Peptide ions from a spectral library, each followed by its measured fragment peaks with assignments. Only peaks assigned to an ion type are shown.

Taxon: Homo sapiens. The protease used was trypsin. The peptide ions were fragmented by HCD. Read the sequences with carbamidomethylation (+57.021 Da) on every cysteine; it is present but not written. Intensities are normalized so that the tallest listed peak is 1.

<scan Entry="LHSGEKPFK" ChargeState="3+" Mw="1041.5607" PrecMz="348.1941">
<mz>84.0453 84.0816 86.0972 101.1081 102.0555 110.0719 120.0813 129.1027 130.0870 147.1132 196.1213 217.1346 223.1563 225.0988 245.1297 251.1507 294.1825 310.5003 320.1730 338.1832 391.2347 396.7157 411.1643 456.2410 465.2478 524.2500 792.4231</mz>
<intensity>0.10 0.74 0.70 0.05 0.09 0.82 0.11 1.00 0.18 0.30 0.19 0.14 0.12 0.12 0.12 0.36 0.20 0.18 0.05 0.08 0.35 0.17 0.11 0.12 0.14 0.06 0.06</intensity>
<ann>"immonium E-H2O" "immonium K-NH3" "immonium L/I" "immonium K" "immonium E" "immonium H" "immonium F" "y1-H2O" "y1-NH3" "y1" "y3^2" "int. PF-CO" "a2" "int. HS" "int. PF" "b2" "y2" "y8^3" "b3-H2O" "b3" "y3" "y7^2" "int. HSGE" "y8-H2O^2" "y8^2" "b5" "y7"</ann>
</scan>
Est. probability: 95%

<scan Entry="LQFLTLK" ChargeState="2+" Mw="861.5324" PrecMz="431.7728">
<mz>120.0809 129.1022 130.0862 147.1126 187.1442 197.1281 214.1546 215.1387 225.1229 233.1652 242.1495 242.1858 248.1396 260.1963 261.1597 276.1342 343.2341 344.1962 361.2438 362.2066 366.2260 372.1892 389.2186 456.3185 474.3282 490.2661 585.3355 603.3859 621.3964 731.4451 732.4289 749.4539</mz>
<intensity>0.06 0.11 0.07 0.20 0.05 0.04 0.03 0.04 0.20 0.07 0.32 0.05 0.01 0.20 0.13 0.02 0.02 0.19 0.37 0.23 0.10 0.04 0.06 0.03 0.17 0.03 0.03 0.06 1.00 0.08 0.44 0.30</intensity>
<ann>"immonium F" "y1-H2O" "y1-NH3" "y1" "int. LT-CO" "int. LT-H2O" "a2" "int. LT" "b2-NH3" "int. FL-CO" "b2" "y2-H2O" "int. QF-CO" "y2" "int. FL" "int. QF" "y3-H2O" "int. FLT-H2O" "y3" "int. FLT" "y6-H2O^2" "b3-NH3" "b3" "y4-H2O" "y4" "int. QFLT" "b5-H2O" "y5-H2O" "y5" "y6-H2O" "y6-NH3" "y6"</ann>
</scan>
Est. probability: 99%

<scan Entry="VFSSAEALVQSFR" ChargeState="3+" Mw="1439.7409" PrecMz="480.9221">
<mz>101.0715 102.0555 120.0812 158.0928 159.0762 175.1190 185.1651 201.0875 207.1128 213.1607 219.1493 228.1343 235.1075 247.1444 260.1371 272.1239 318.6764 322.1859 359.1564 392.1966 409.2197 519.2659 520.2549 537.2784 621.2883 636.3467 674.3100 692.3273 749.4300 805.4089 820.4688</mz>
<intensity>0.04 0.08 0.78 0.04 0.05 0.24 0.06 0.10 0.07 0.02 0.32 0.06 0.06 0.13 0.12 0.07 0.08 0.09 0.02 0.02 0.48 0.12 0.16 1.00 0.08 0.71 0.08 0.17 0.18 0.02 0.14</intensity>
<ann>"immonium Q" "immonium E" "immonium F" "y1-NH3" "int. SA" "y1" "int. LV-CO" "int. AE" "int. FS-CO" "int. LV" "a2" "int. VQ" "int. FS" "b2" "y4-H2O^2" "int. AEA" "y5^2" "y2" "int. SAEA" "y3-NH3" "y3" "y4-H2O" "y4-NH3" "y4" "b6" "y5" "b7-H2O" "b7" "y6" "b8" "y7"</ann>
</scan>
Est. probability: 99%